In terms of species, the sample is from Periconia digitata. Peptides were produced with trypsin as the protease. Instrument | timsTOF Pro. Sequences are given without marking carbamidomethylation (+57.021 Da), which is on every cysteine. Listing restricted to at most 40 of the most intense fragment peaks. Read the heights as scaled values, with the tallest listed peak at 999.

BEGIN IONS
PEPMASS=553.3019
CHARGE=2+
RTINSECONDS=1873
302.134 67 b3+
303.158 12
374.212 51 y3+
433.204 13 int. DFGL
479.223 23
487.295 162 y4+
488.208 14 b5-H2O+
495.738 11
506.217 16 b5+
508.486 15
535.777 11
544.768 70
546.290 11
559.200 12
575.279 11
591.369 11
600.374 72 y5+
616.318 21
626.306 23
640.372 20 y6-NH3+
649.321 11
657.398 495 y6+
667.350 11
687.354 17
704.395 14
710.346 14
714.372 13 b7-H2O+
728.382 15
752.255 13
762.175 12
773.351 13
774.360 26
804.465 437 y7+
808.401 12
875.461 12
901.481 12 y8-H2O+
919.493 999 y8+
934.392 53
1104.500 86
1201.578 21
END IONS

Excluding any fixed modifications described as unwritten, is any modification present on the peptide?
No, there is none to report.

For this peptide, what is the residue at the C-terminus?
Arginine, i.e. R.

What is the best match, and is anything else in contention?
SVDFGLLAQR
Match confidence: very strong, 99%

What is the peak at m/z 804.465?
The signal at m/z 804.465 is annotated y7+: the last 7 residues (FGLLAQR), charge 1+.

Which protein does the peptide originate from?
Uncharacterized protein (PDIGIT_LOCUS4791, A0A9W4XHE7), residues 127 to 136.